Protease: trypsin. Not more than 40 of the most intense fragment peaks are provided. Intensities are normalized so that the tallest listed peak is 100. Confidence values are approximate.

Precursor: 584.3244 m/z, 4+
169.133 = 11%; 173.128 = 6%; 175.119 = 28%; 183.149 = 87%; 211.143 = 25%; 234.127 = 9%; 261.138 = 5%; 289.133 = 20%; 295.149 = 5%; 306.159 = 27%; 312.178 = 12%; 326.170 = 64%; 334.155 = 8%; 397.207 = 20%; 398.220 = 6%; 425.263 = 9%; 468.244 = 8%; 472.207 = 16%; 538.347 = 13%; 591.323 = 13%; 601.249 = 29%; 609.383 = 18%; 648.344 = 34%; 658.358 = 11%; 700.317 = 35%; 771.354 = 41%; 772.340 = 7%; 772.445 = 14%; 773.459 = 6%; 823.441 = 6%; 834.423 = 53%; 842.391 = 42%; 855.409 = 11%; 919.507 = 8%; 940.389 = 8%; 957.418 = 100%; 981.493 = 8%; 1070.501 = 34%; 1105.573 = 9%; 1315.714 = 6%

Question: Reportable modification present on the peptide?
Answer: No.

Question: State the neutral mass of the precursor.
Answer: 2333.268 Da, the result of (m/z minus 1.00728) times 4.

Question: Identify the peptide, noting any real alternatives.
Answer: NKDKHSIPVPLDAFYALIHR
How sure: 99%

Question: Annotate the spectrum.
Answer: 175.119 -> y_1 | 609.383 -> y_5 | 772.445 -> y_6 | 538.347 -> y_4 | 312.178 -> y_2 | 658.358 -> y_11++ | 1105.573 -> y_9 | 425.263 -> y_3 | 919.507 -> y_7 | 1315.714 -> y_11 | 823.441 -> b_7 | 295.149 -> y_2-NH3

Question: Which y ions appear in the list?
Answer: y1, y2, y3, y4, y5, y6, y7, y9 and y11.

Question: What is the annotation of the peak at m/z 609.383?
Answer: m/z 609.383 represents y_5, namely the last 5 residues (ALIHR), charge 1+.

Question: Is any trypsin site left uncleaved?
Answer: 2, C-terminal to K2 and K4.